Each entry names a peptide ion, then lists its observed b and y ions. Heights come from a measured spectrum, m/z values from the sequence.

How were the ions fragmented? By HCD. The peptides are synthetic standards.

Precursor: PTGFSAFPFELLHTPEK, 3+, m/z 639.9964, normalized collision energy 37
147.113: 256 [y(1)]
199.108: 454 [b(2)]
256.129: 251 [b(3)]
276.155: 96 [y(2)]
373.208: 999 [y(3)]
403.198: 233 [b(4)]
474.256: 564 [y(4)]
490.230: 125 [b(5)]
557.301: 45 [y(9)(2+)]
561.267: 379 [b(6)]
605.827: 335 [y(10)(2+)]
611.315: 470 [y(5)]
679.361: 90 [y(11)(2+)]
708.335: 456 [b(7)]
724.399: 249 [y(6)]
805.388: 31 [b(8)]
837.483: 269 [y(7)]
952.456: 34 [b(9)]
966.525: 305 [y(8)]
1081.499: 42 [b(10)]
1113.594: 215 [y(9)]
1210.647: 517 [y(10)]
1357.715: 70 [y(11)]

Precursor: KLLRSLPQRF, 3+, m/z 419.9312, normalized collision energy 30
166.086: 15 [y(1)]
242.186: 6 [b(2)]
256.189: 4 [b(4)(2+)]
274.153: 82 [y(4)(2+)]
299.705: 7 [b(5)(2+)]
322.187: 7 [y(2)]
355.270: 2 [b(3)]
356.247: 25 [b(6)(2+)]
404.774: 5 [b(7)(2+)]
450.246: 27 [y(3)]
452.262: 19 [y(7)(2+)]
468.803: 5 [b(8)(2+)]
508.804: 410 [y(8)(2+)]
511.371: 3 [b(4)]
547.299: 188 [y(4)]
565.346: 999 [y(9)(2+)]
598.404: 5 [b(5)]
660.383: 7 [y(5)]
711.488: 7 [b(6)]
747.415: 16 [y(6)]

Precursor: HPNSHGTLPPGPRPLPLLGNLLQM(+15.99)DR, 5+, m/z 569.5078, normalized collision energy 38
175.119: 426 [y(1)]
283.124: 39 [y(4)(2+)]
287.130: 76 [b(5)(2+)]
290.146: 184 [y(2)]
315.641: 144 [b(6)(2+)]
339.666: 44 [y(5)(2+)]
349.162: 37 [b(3)]
366.165: 599 [b(7)(2+)]
422.707: 438 [b(8)(2+)]
436.194: 74 [b(4)]
437.181: 249 [y(3)]
450.234: 50 [b(13)(3+)]
453.229: 30 [y(7)(2+)]
471.233: 107 [b(9)(2+)]
520.279: 780 [b(15)(3+)]
552.630: 137 [b(16)(3+)]
565.240: 999 [y(4)]
573.253: 59 [b(5)]
590.325: 29 [b(17)(3+)]
678.324: 694 [y(5)]
731.322: 92 [b(7)]
779.916: 681 [b(15)(2+)]
791.408: 79 [y(6)]
844.406: 391 [b(8)]
884.984: 467 [b(17)(2+)]
962.472: 83 [y(8)]
970.037: 167 [b(19)(2+)]
1027.058: 45 [b(20)(2+)]

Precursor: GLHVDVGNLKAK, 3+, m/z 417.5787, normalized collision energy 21
147.113: 187 [y(1)]
171.113: 138 [b(2)]
218.150: 105 [y(2)]
230.168: 76 [y(4)(2+)]
261.637: 75 [b(5)(2+)]
287.190: 90 [y(5)(2+)]
308.172: 376 [b(3)]
311.171: 46 [b(6)(2+)]
315.700: 298 [y(6)(2+)]
339.682: 96 [b(7)(2+)]
346.245: 249 [y(3)]
365.235: 899 [y(7)(2+)]
407.240: 122 [b(4)]
422.748: 207 [y(8)(2+)]
459.329: 303 [y(4)]
472.282: 667 [y(9)(2+)]
517.293: 67 [b(10)(2+)]
522.267: 760 [b(5)]
540.812: 999 [y(10)(2+)]
552.812: 131 [b(11)(2+)]
573.372: 212 [y(5)]
621.336: 181 [b(6)]
630.393: 289 [y(6)]
678.357: 170 [b(7)]
729.462: 66 [y(7)]
792.400: 139 [b(8)]
844.489: 56 [y(8)]
905.484: 30 [b(9)]

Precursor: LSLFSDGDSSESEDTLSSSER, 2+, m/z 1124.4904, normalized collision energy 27
175.119: 147 [y(1)]
201.123: 153 [b(2)]
304.162: 95 [y(2)]
314.207: 325 [b(3)]
391.194: 222 [y(3)]
461.276: 187 [b(4)]
478.226: 432 [y(4)]
548.308: 58 [b(5)]
565.258: 999 [y(5)]
663.335: 160 [b(6)]
678.342: 284 [y(6)]
720.356: 30 [b(7)]
779.389: 397 [y(7)]
793.327: 16 [y(15)(2+)]
835.383: 205 [b(8)]
850.840: 21 [y(16)(2+)]
894.416: 418 [y(8)]
922.415: 90 [b(9)]
967.890: 317 [y(18)(2+)]
1009.447: 25 [b(10)]
1023.459: 240 [y(9)]
1024.432: 327 [y(19)(2+)]
1067.948: 18 [y(20)(2+)]
1110.491: 696 [y(10)]
1138.490: 72 [b(11)]
1225.522: 30 [b(12)]
1239.534: 352 [y(11)]
1326.566: 432 [y(12)]
1354.564: 26 [b(13)]
1413.598: 509 [y(13)]
1469.591: 33 [b(14)]
1528.625: 149 [y(14)]
1570.639: 32 [b(15)]
1585.646: 400 [y(15)]
1683.723: 79 [b(16)]
1700.673: 279 [y(16)]
1787.705: 468 [y(17)]
1934.773: 75 [y(18)]

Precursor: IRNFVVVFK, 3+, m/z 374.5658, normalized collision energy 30
147.113: 656 [y(1)]
270.192: 128 [b(2)]
294.181: 879 [y(2)]
384.235: 519 [b(3)]
393.250: 273 [y(3)]
492.318: 492 [y(4)]
531.304: 999 [b(4)]
630.372: 260 [b(5)]
729.441: 29 [b(6)]

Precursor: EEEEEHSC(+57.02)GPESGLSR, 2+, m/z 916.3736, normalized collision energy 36
175.119: 133 [y(1)]
259.092: 212 [b(2)]
519.289: 313 [y(5)]
593.767: 187 [y(11)(2+)]
745.384: 250 [y(7)]
802.405: 417 [y(8)]
962.436: 435 [y(9)]
1049.468: 999 [y(10)]
1186.527: 309 [y(11)]
1315.570: 140 [y(12)]